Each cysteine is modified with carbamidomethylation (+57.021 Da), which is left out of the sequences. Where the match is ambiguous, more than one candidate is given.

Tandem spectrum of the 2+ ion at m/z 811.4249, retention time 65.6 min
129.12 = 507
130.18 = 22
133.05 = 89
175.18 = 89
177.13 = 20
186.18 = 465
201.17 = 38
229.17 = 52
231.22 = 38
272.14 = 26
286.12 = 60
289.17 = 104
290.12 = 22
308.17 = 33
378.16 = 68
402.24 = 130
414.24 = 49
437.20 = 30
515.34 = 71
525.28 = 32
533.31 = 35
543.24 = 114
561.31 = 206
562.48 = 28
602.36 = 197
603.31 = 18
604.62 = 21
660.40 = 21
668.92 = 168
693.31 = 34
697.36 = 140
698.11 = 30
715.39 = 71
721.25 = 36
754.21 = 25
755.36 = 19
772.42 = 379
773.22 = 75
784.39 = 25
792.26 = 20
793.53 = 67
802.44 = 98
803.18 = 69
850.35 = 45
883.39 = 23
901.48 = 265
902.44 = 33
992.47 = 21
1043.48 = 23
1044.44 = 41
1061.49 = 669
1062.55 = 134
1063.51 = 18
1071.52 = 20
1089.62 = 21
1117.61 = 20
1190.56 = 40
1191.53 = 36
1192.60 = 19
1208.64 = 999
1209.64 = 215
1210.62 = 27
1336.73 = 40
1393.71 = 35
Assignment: [+27.9949]-SLGKFCEGLSILNR
Assignment confidence: favoured, 80%
Next best: S[+27.9949]LGKFCEGLSILNR - outside chance, 5%
Ions assigned (first sequence): 175.18 is y_1, 201.17 is a_2, 229.17 is b_2, 272.14 is y_2-NH3, 286.12 is b_3, 289.17 is y_2, 402.24 is y_3, 414.24 is b_4, 515.34 is y_4, 533.31 is a_5, 543.24 is b_5-H2O, 561.31 is b_5, 562.48 is b_5 iso1, 602.36 is y_5, 603.31 is y_5 iso1, 668.92 is y_11^2, 693.31 is a_6, 697.36 is y_12^2 or y_6-H2O, 715.39 is y_6, 721.25 is b_6, 772.42 is y_7, 773.22 is y_7 iso1, 802.44 is prec-H2O^2, 850.35 is b_7, 901.48 is y_8, 902.44 is y_8 iso1, 992.47 is a_9, 1043.48 is y_9-H2O, 1044.44 is y_9-NH3, 1061.49 is y_9, 1062.55 is y_9 iso1, 1089.62 is b_10-H2O, 1190.56 is y_10-H2O, 1208.64 is y_10, 1209.64 is y_10 iso1, 1336.73 is y_11, 1393.71 is y_12

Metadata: The sample originates from Sus scrofa domesticus. The study asks which proteins in seminal plasma extracellular vesicles relate to sperm motility in boars. Eight Duroc boars were split into high and low sperm motility groups (four each), and vesicle proteomes were compared by label-free LC-MS/MS alongside whole-transcriptome sequencing. Conditions of this sample: strain: Duroc; material: seminal plasma extracellular vesicles; method: nano-LC C18, Orbitrap Fusion Lumos, positive mode, data-dependent acquisition. The protease used was trypsin. The peptide ions were fragmented by HCD. Expect fragment mass errors of up to 0.5 m/z.